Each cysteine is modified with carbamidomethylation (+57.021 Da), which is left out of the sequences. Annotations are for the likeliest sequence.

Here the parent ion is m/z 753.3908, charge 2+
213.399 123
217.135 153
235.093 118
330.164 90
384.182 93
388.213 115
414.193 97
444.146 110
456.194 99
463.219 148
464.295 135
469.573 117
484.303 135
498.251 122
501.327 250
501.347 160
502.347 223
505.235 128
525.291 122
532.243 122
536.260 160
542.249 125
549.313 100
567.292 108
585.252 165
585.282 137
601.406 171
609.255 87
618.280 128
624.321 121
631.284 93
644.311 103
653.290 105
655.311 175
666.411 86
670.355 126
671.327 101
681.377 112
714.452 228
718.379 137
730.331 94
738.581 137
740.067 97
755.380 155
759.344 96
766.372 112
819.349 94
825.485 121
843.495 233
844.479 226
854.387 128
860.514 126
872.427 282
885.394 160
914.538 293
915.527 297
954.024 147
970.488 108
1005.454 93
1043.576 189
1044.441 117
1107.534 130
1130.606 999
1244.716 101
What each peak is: 501.347 y4; 714.452 y6; 843.495 y7; 914.538 y8; 1043.576 y9; 1130.606 y10; 1005.454 b9; 825.485 y7-18; 235.093 a2
Plausible peptides:
#1 MMLSEAENVQILK (confidence 99%)
Bond coverage: 6 of 12; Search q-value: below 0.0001; Neutral mass: 1504.767 Da; Residues whose order the peaks leave open: M1-L3, N8-V9, Q10-K13

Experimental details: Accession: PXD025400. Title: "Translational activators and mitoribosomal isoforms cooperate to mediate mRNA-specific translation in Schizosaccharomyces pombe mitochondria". The biological material was derived from Schizosaccharomyces pombe 927. The peptides come from proteins digested with trypsin. Measurements were performed with timsTOF Pro as the instrument.